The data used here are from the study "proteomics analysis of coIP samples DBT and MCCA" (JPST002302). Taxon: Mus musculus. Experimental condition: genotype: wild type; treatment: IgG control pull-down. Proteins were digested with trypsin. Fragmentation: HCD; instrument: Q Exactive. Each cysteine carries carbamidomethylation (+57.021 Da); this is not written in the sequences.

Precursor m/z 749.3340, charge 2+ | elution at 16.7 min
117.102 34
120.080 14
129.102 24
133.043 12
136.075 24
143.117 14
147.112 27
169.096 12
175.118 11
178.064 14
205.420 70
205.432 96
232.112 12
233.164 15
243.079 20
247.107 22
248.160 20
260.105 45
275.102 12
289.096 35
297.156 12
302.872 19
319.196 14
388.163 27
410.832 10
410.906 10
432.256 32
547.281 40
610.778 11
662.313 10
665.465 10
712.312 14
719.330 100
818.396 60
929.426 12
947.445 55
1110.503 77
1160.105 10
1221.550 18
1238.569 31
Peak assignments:
ion	m/z
y1 +R	175.118
y4 +LSG	432.256
y5 +D	547.281
y6 +D	662.313
y7 +G	719.330
y8 +V	818.396
y9 +E	947.445
y10 +Y	1110.503
y11 +Q	1238.569
b2 +VC	260.105
b3 +Q	388.163
y9-H2O	929.426
y11-H2O^2	610.778
a2	232.112
CQ internal	289.096
imm C(cam)	133.043
imm Y	136.075
Peptide call: VCQYEVGDDLSGR
Assignment confidence: 0.99
Runners-up: -
Formula: C61H96N18O24S | Monoisotopic mass: 1496.6566 Da | Error: -2.1 ppm | Backbone bonds with an ion: 9 of 12 | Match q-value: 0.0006 | Protein: Spectrin alpha chain, non-erythrocytic 1 (Sptan1, A3KGU9) | Taxon: Mus musculus | Order taken from the database: V1-C2, L10-G12